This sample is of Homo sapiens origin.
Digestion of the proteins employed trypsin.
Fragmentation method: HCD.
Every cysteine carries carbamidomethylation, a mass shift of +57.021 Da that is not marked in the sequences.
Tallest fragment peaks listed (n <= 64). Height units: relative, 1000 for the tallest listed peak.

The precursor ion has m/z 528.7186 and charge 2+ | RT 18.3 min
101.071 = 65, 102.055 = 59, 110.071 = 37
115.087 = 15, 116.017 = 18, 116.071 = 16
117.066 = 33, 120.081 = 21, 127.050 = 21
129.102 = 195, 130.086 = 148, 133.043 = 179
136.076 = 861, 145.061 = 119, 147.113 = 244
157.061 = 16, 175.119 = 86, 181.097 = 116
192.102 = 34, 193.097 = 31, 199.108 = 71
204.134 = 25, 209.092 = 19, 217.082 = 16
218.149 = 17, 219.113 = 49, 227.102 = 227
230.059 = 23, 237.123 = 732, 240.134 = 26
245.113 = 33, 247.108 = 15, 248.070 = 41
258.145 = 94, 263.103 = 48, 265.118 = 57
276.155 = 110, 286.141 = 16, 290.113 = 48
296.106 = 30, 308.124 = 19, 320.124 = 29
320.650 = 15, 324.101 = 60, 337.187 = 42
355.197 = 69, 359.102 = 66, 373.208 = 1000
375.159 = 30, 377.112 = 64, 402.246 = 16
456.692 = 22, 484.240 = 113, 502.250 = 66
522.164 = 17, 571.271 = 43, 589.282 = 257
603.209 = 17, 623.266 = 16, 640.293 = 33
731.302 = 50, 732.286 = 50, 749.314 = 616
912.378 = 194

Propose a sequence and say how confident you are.
(carb)-TYCSEPEK 99%

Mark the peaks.
immonium E (102.055); a1 (117.066); y1-H2O (129.102); y1-NH3 (130.086); immonium C(cam) (133.043); immonium Y (136.076); b1 (145.061); y1 (147.113); int. EP-CO (199.108); int. EP-H2O (209.092); int. SE (217.082); int. EP (227.102); int. CS-H2O (230.059); int. CS (248.070); y2-H2O (258.145); y2 (276.155); y5-H2O^2 (286.141); b2-H2O (290.113); int. YC-CO (296.106); b2 (308.124); int. YC (324.101); y3-H2O (355.197); int. CSE-H2O (359.102); y3 (373.208); y6^2 (375.159); int. CSE (377.112); y7^2 (456.692); y4-H2O (484.240); y4 (502.250); y5-H2O (571.271); y5 (589.282); y6-H2O (731.302); y6-NH3 (732.286); y6 (749.314); y7 (912.378)

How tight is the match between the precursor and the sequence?
Referenced to the computed m/z of 528.7188, the error is -0.3 ppm.